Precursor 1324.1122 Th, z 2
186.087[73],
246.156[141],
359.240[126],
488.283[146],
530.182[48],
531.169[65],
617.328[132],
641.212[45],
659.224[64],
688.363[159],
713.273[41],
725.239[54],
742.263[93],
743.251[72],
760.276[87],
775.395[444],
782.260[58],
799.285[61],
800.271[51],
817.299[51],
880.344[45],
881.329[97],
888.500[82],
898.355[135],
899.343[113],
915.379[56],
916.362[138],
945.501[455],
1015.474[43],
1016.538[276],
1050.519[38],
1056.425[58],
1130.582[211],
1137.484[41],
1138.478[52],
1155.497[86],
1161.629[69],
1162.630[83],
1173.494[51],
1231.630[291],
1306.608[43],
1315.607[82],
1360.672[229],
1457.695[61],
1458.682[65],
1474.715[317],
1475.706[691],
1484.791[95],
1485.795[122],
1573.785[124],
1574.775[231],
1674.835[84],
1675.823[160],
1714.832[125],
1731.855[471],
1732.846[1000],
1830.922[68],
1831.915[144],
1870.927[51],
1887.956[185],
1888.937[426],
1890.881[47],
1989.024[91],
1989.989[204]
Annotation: 186.087: b2; 246.156: y2; 359.240: y3; 488.283: y4; 531.169: b5; 617.328: y5; 641.212: b6-H2O; 659.224: b6; 688.363: y6; 742.263: b7-H2O; 743.251: b7-NH3; 760.276: b7; 775.395: y7; 799.285: b8-H2O; 800.271: b8-NH3; 817.299: b8; 898.355: b9-H2O; 899.343: b9-NH3; 916.362: b9; 945.501: y9; 1016.538: y10; 1050.519: y21-NH3++; 1056.425: b11-H2O; 1130.582: y11; 1155.497: b12-H2O; 1173.494: b12; 1231.630: y12; 1315.607: prec-NH3++; 1360.672: y13; 1457.695: y14-NH3; 1458.682: y14-NH3 iso1; 1474.715: y14; 1573.785: y15; 1574.775: y15 iso1; 1674.835: y16; 1675.823: y16 iso1; 1714.832: y17-NH3; 1731.855: y17; 1830.922: y18; 1831.915: y18 iso1; 1870.927: y19-NH3; 1887.956: y19
Call: NADN[Deamidated]DQTGVGTVNETNAGLSAEELAR [0.65]; else N[Deamidated]ADNDQTGVGTVNETNAGLSAEELAR [0.25]; else NADNDQ[Deamidated]TGVGTVNETNAGLSAEELAR [0.05]
Species: Photorhabdus laumondii; Measured neutral mass: 2646.210 Da

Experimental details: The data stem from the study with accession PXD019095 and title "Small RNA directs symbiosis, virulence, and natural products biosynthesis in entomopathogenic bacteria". Species sampled: Photorhabdus laumondii. Cell pellets lysed in deoxycholate buffer, reduced with TCEP, alkylated with chloroacetamide, trypsin digested, desalted on C18 spin columns; nanoLC C18 30 min gradient on Q Exactive Plus, label-free quantification. The proteins had been digested by trypsin.